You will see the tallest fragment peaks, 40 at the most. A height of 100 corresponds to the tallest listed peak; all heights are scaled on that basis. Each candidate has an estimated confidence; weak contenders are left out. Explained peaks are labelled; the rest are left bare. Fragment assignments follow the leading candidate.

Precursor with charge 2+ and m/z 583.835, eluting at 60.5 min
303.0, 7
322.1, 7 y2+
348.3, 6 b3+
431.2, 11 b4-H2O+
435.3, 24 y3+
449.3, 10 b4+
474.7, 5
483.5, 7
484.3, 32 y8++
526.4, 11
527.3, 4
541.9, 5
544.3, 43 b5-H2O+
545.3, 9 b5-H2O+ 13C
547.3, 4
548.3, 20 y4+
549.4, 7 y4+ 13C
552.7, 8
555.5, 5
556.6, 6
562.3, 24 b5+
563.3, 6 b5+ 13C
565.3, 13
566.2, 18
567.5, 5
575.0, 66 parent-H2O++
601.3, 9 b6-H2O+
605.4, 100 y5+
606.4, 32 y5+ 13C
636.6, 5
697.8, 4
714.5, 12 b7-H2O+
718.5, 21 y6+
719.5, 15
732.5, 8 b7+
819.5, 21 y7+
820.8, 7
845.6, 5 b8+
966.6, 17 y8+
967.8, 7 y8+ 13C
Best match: SLFTIGILM[Oxidation]R
Estimated probability: 0.99
Alternative assignments: nothing close
Calculated monoisotopic mass: 1165.6529 Da; Matched intensity: 80%; Backbone bonds with an ion: 7 of 9; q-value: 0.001; Order not shown by the fragments: S1-L2, M9-R10

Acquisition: In terms of species, the sample is from Drosophila melanogaster. The sample: material: embryo nuclear extract; time: 12 to 24 h embryos; treatment: bait Jarid2; genotype: BioTAP-tagged transgenic line; method: BioTAP-XL affinity purification. Proteolysis: trypsin. The experiment used CID for fragmentation. The fragment scans are low resolution (about ±0.5 m/z).